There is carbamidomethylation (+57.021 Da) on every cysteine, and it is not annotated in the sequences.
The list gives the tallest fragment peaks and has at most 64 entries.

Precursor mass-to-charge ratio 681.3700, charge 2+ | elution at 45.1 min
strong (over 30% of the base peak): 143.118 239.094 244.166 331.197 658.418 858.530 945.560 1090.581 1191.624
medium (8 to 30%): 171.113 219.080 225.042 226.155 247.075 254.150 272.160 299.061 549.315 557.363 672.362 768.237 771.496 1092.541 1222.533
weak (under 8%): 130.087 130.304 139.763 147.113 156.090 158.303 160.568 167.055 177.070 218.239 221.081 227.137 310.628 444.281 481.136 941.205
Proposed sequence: [Acetyl]-LTCSSITILSPK (near certain)
PTMs: acetylation on the N-terminus | Chemical formula: C59H104N14O20S | Error: -1.3 ppm | Bond coverage: 9 of 11 | Source protein: Kallikrein-10 (KLK10, O43240) | Precursor neutral mass: 1360.725 Da | Residues whose order the peaks leave open: L1-C3
Ion assignments: y1-NH3 (130.087), y1 (147.113), y2-H2O (226.155), y2-NH3 (227.137), y2 (244.166), y3 (331.197), y4 (444.281), y5 (557.363), y6 (658.418), precursor-H2O^2 (672.362), y7 (771.496), y8 (858.530), y9 (945.560)

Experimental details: Sample organism: Homo sapiens. Spectra were acquired by HCD fragmentation.